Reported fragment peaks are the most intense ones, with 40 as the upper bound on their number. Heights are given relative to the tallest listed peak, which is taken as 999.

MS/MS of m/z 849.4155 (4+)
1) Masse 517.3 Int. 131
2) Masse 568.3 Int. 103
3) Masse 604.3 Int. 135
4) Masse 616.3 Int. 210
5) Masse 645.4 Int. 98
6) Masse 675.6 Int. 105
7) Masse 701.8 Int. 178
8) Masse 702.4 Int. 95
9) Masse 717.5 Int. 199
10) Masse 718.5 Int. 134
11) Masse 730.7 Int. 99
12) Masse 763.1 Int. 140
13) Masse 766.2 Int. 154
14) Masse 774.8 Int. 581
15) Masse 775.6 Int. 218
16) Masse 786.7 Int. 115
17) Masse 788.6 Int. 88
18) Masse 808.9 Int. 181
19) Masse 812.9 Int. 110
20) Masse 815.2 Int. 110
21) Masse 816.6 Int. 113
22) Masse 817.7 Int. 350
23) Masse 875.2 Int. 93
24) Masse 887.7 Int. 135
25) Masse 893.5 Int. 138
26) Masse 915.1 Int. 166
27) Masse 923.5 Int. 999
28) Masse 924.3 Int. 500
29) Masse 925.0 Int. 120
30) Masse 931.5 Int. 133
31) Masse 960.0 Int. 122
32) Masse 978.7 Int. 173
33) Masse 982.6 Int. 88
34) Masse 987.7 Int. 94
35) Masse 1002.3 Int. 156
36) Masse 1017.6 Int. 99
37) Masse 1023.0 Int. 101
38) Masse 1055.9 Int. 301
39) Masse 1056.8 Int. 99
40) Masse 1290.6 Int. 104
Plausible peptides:
1. IAYKNWETEITAQPDGGKTENC[+57.0215]AVLSGAANGK picked at isotope +1: 0.90
PTMs: carbamidomethylation on C22 | Calculated monoisotopic mass: 3392.6307 Da | Share of listed intensity explained: 50% | Bonds covered: 13 of 31 | Protein's organism: Homo sapiens | Order not shown by the fragments: I1-E9, I10-T11, G16-K18, E20-C22, G27-K32
Interpreted peaks:
517.3  y6
604.3  y7
717.5  y8
816.6  y9
887.7  y10
1290.6  y13
817.7  y17++
875.2  y18++
923.5  y19++
987.7  y20++
1023.0  y21++
568.3  b9++
675.6  b11++
774.8  b13++
1002.3  b18++
893.5  b24+++
960.0  b26+++

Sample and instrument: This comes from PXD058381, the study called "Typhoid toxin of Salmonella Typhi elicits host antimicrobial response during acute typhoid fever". Origin (species): Homo sapiens. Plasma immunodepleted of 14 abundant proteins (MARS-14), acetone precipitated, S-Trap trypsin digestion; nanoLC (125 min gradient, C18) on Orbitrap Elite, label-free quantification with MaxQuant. Sample conditions: material: blood plasma, immunodepleted of 14 abundant proteins. Enzyme used for proteolysis: trypsin. The peptide ions were fragmented by CID; the mass spectrometer was LTQ Orbitrap Elite. Expect fragment mass errors of up to 0.5 m/z.